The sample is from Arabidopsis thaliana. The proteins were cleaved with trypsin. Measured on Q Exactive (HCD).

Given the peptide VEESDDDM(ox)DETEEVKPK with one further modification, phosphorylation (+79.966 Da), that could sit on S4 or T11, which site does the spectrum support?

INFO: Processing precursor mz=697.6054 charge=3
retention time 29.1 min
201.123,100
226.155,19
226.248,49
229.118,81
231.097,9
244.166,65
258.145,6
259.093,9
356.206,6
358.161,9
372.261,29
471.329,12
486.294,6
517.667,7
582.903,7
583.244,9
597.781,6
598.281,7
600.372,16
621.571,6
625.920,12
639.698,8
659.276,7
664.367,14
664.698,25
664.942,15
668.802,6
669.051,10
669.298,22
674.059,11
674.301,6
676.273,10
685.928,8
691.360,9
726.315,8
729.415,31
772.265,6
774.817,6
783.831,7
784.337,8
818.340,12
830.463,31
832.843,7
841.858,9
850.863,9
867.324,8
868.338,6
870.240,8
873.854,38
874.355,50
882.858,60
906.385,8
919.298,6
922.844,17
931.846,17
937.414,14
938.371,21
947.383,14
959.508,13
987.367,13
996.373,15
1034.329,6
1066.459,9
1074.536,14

Modification at S4 explains y7 at 830.463, y8 at 959.508 and y9 at 1074.536; modification at T11 does not. S4 is the site: VEES(ph)DDDM(ox)DETEEVKPK.

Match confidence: 99%
Fragment ions:
| m/z | ion |
|---|---|
| 244.166 | y2 |
| 372.261 | y3 |
| 471.329 | y4 |
| 600.372 | y5 |
| 729.415 | y6 |
| 830.463 | y7 |
| 959.508 | y8 |
| 1074.536 | y9 |
| 668.802 | y11 2+ |
| 726.315 | y12 2+ |
| 783.831 | y13 2+ |
| 867.324 | y14 2+ |
| 931.846 | y15 2+ |
| 621.571 | y15 3+ |
| 996.373 | y16 2+ |
| 229.118 | b2 |
| 358.161 | b3 |
| 870.240 | b7 |
| 226.155 | y2-H2O |
| 356.206 | y6-H2O 2+ |
| 774.817 | y13-H2O 2+ |
| 818.340 | y14-H3PO4 2+ |
| 882.858 | y15-H3PO4 2+ |
| 922.844 | y15-H2O 2+ |
| 947.383 | y16-H3PO4 2+ |
| 987.367 | y16-H2O 2+ |
| 772.265 | b7-H3PO4 |
| 919.298 | b8-H3PO4 |
| 1034.329 | b9-H3PO4 |
| 201.123 | a2 |
| 664.942 | p-H3PO4 3+ |
| 676.273 | p-CH4SO 3+ |
| 231.097 | internal ET |
| 259.093 | internal EE |
| 784.337 | y13 2+ iso1 |